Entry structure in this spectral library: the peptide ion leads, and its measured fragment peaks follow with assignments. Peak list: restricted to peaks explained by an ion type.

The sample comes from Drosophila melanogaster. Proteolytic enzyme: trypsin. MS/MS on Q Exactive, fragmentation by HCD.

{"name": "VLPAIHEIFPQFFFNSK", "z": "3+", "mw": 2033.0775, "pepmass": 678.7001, "peaks": [[147.112, 10, "y1+"], [169.097, 20, "internal PA"], [185.164, 100, "a2+"], [213.159, 22, "b2+"], [226.117, 35, "internal PQ"], [234.144, 22, "y2+"], [251.149, 9, "internal IH"], [267.108, 26, "internal HE"], [267.149, 12, "internal FF-CO"], [282.181, 10, "internal LPA"], [295.143, 15, "internal FF"], [348.186, 31, "y3+"], [362.181, 14, "internal IHE-H2O"], [373.187, 15, "internal FPQ"], [380.193, 28, "internal IHE"], [419.239, 26, "internal PAIH"], [495.255, 35, "y4+"], [499.246, 14, "y8-NH3++"], [507.752, 25, "y8++"], [527.260, 11, "internal HEIF"], [548.281, 82, "internal PAIHE"], [642.321, 45, "y5+"], [661.363, 66, "internal PAIHEI"], [667.319, 11, "internal PQFFF"], [760.426, 10, "b7+"], [770.881, 11, "y12++"], [771.382, 14, "y6-H2O+"], [789.391, 68, "y6+"], [873.518, 11, "b8+"], [900.422, 22, "y7-NH3+"], [911.466, 12, "y15++"], [917.448, 25, "y7+"], [1014.501, 70, "y8+"], [1161.573, 29, "y9+"], [1274.652, 15, "y10+"], [1403.703, 15, "y11+"], [1540.740, 10, "y12+"]]}
Conf.: 99%

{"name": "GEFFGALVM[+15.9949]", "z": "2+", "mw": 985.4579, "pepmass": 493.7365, "peaks": [[72.081, 16, "imm. V"], [84.045, 6, "imm. E-H2O"], [86.097, 26, "imm. L/I"], [102.055, 11, "imm. E"], [120.081, 100, "imm. F"], [159.077, 31, "a2+"], [166.053, 100, "y1+"], [185.165, 6, "internal LV-CO"], [187.071, 26, "b2+"], [201.123, 13, "y2-CH4SO+"], [205.097, 8, "internal FG"], [213.160, 3, "internal LV"], [242.150, 19, "internal GAL"], [265.121, 36, "y2+"], [267.149, 11, "internal FF-CO"], [276.134, 15, "internal FGA"], [295.144, 3, "internal FF"], [334.139, 9, "b3+"], [341.218, 7, "internal GALV"], [352.165, 8, "internal FFG"], [378.206, 3, "y3+"], [389.219, 6, "internal FGAL"], [423.200, 5, "internal FFGA"], [463.197, 3, "b4-H2O+"]]}
Conf.: 98%

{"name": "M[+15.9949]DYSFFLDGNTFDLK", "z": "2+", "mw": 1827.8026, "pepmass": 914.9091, "peaks": [[129.102, 8, "y1-H2O+"], [130.086, 8, "y1-NH3+"], [136.075, 39, "imm. Y"], [147.113, 12, "y1+"], [199.071, 25, "b2-CH4SO+"], [235.107, 7, "internal SF"], [245.058, 10, "b2-H2O+"], [251.102, 9, "internal YS"], [260.196, 28, "y2+"], [263.069, 100, "b2+"], [273.118, 6, "internal GNT"], [362.134, 28, "b3-CH4SO+"], [375.223, 18, "y3+"], [382.176, 9, "internal SFF"], [388.143, 7, "internal DGNT"], [398.137, 8, "a3+"], [408.121, 9, "b3-H2O+"], [426.132, 75, "b3+"], [513.162, 14, "b4+"], [522.292, 18, "y4+"], [623.340, 15, "y5+"], [777.370, 7, "y7-NH3+"], [794.403, 52, "y7+"], [892.402, 10, "y8-NH3+"], [909.430, 47, "y8+"], [1005.489, 7, "y9-NH3+"], [1022.514, 40, "y9+"], [1169.580, 49, "y10+"], [1316.649, 23, "y11+"], [1403.680, 29, "y12+"], [1566.748, 7, "y13+"], [1567.753, 7, "y13+ 13C"]]}
Conf.: 99%

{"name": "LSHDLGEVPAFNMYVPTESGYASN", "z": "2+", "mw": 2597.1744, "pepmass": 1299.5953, "peaks": [[220.093, 9, "y2+"], [253.094, 8, "internal HD"], [291.130, 6, "y3+"], [308.123, 10, "internal SGY"], [310.139, 13, "internal PTE-H2O"], [328.150, 15, "internal PTE"], [338.182, 6, "b3+"], [340.126, 5, "internal SHD"], [379.160, 10, "internal SGYA"], [415.182, 12, "internal DLGE"], [430.210, 9, "internal PAFN"], [436.180, 8, "y4-H2O+"], [453.208, 20, "b4+"], [454.197, 13, "y4+"], [472.204, 7, "internal PTESG"], [511.216, 6, "y5+"], [538.298, 6, "a5+"], [561.250, 10, "internal PAFNM"], [566.294, 19, "b5+"], [598.249, 6, "y6+"], [623.313, 11, "b6+"], [635.266, 18, "internal PTESGY"], [724.310, 14, "internal PAFNMY"], [734.344, 9, "b7-H2O+"], [752.356, 55, "b7+"], [833.420, 13, "b8-H2O+"], [851.424, 100, "b8+"], [907.381, 13, "y9-H2O+"], [908.368, 18, "y9-NH3+"], [925.389, 77, "y9+"], [1019.512, 9, "b10+"], [1024.462, 12, "y10+"], [1166.587, 7, "b11+"], [1280.619, 8, "b12+"], [1411.664, 9, "b13+"], [1546.727, 5, "a14+"], [1557.715, 5, "b14-NH3+"], [1574.738, 24, "b14+"], [1656.771, 7, "b15-NH3+"], [1673.802, 36, "b15+"]]}
Conf.: 99%